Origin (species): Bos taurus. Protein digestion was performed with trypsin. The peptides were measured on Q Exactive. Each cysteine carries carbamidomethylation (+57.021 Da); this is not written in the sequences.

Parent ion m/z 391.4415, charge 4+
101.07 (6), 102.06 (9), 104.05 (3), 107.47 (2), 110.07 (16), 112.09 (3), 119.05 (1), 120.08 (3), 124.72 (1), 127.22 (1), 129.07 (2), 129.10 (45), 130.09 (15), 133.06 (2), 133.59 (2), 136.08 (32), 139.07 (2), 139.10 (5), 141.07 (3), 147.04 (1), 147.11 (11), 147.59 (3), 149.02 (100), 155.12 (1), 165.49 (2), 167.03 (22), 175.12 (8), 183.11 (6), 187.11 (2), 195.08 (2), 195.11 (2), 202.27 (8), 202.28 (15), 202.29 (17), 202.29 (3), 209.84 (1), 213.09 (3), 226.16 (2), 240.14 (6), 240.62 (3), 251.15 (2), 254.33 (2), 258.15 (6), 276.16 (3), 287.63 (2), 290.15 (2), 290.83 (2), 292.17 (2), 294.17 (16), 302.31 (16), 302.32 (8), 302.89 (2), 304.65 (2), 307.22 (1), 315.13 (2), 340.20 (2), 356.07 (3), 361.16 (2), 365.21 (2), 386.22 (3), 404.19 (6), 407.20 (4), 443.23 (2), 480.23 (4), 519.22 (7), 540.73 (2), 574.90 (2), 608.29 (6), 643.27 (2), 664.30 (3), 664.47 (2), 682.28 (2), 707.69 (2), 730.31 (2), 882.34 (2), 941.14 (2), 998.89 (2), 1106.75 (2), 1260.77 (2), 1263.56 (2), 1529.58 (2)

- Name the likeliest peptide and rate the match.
    RHADQYKEQMEK, 0.99

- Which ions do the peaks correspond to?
  m/z 101.07: immonium Q
m/z 102.06: immonium E
m/z 104.05: immonium M
m/z 110.07: immonium H
m/z 112.09: immonium R-NH3
m/z 129.10: y(1)-H2O
m/z 130.09: y(1)-NH3
m/z 136.08: immonium Y
m/z 139.07: b(2)-NH3++
m/z 147.11: y(1)
m/z 147.59: b(2)++
m/z 240.62: b(4)++
m/z 258.15: y(2)-H2O
m/z 276.16: y(2)
m/z 294.17: b(2)
m/z 304.65: b(5)++
m/z 315.13: int ADQ
m/z 365.21: b(3)
m/z 407.20: y(3)
m/z 480.23: b(4)
m/z 608.29: b(5)
m/z 664.30: y(5)

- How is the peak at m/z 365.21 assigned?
  mz=365.21; ion=b(3); description=the first 3 residues (RHA), charge 1+

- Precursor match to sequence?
  By calculation the m/z is 391.4400, which means an error of +3.9 ppm.

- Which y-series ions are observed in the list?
  y1, y2, y3 and y5.